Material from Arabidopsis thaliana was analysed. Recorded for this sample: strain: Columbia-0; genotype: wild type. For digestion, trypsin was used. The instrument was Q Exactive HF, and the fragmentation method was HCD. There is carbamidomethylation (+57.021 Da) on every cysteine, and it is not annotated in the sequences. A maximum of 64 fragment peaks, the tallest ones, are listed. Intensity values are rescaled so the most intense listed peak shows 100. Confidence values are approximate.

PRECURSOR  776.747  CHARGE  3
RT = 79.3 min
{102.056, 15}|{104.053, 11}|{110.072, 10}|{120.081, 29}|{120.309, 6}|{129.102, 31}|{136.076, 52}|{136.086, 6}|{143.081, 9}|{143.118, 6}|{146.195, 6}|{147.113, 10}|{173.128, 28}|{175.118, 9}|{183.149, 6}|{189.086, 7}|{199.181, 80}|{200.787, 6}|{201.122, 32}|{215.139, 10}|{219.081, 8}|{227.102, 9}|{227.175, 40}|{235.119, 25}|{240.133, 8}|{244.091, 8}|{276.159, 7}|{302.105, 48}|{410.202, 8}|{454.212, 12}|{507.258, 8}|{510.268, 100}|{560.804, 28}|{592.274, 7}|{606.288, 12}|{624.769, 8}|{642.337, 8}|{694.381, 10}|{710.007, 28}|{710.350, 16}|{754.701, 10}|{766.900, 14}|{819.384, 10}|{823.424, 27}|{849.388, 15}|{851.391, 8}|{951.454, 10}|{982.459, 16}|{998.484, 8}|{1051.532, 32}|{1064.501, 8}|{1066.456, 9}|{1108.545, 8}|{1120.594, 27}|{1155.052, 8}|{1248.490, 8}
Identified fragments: imm E at 102.056, imm H at 110.072, y1-H2O+ at 129.102, imm Y at 136.076, y1+ at 147.113, int. SL-CO at 173.128, a2+ at 199.181, int. SL at 201.122, int. PE at 227.102, b2+ at 227.175, int. PH at 235.119, y2+ at 276.159, y4+ at 510.268, y10++ at 560.804, int. PEEHL at 606.288, y11++ at 642.337, y6+ at 694.381, y7+ at 823.424, y18++ at 1051.532, y10+ at 1120.594
Top candidate: ILPEEHLVNYPSLEAIPHEK
Estimated probability: 90%
Monoisotopic mass: 2327.2161 Da
Cleavages seen: 8 of 19
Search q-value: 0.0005
Observed mass: 2327.219 Da